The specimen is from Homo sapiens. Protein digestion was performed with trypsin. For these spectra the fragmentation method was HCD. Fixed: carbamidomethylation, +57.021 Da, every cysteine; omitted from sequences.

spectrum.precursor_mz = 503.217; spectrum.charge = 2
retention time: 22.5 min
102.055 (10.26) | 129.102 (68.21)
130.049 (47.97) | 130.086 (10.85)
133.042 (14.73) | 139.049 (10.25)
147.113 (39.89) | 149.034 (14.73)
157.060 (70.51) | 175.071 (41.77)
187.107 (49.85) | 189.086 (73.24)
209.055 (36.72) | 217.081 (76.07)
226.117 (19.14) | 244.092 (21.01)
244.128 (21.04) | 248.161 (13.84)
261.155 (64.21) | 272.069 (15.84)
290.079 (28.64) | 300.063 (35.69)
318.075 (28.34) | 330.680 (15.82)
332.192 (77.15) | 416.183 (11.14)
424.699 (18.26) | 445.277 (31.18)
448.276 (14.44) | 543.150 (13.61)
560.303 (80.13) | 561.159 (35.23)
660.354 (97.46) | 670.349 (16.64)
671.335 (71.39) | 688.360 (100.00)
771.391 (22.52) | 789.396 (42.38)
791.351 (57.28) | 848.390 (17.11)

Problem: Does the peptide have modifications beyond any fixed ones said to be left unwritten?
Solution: Yes, record acetylation on the N-terminus.

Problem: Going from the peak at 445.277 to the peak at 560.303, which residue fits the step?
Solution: The step is 115.026; aspartate (D) has residue mass 115.027 and matches it.

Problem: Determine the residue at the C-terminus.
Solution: Lysine (K).

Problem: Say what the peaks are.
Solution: 147.113 -> y(1) +K, 261.155 -> y(2) +N, 332.192 -> y(3) +A, 445.277 -> y(4) +I, 560.303 -> y(5) +D, 688.360 -> y(6) +Q, 848.390 -> y(7) +C, 424.699 -> y(7)²⁺, 318.075 -> b(2) +(+42.01)-DC, 561.159 -> b(4) +QD, 129.102 -> y(1)-H2O, 130.086 -> y(1)-NH3, 244.128 -> y(2)-NH3, 670.349 -> y(6)-H2O, 671.335 -> y(6)-NH3, 416.183 -> y(7)-NH3²⁺, 300.063 -> b(2)-H2O, 543.150 -> b(4)-H2O, 130.049 -> a(1), 290.079 -> a(2), 244.092 -> QD internal, 133.042 -> C(cam) immonium

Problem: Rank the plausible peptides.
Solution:
1) (+42.01)-DCQDIANK (0.99)

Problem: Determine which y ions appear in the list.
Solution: y1, y2, y3, y4, y5, y6 and y7.

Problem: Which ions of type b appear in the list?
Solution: b2 and b4.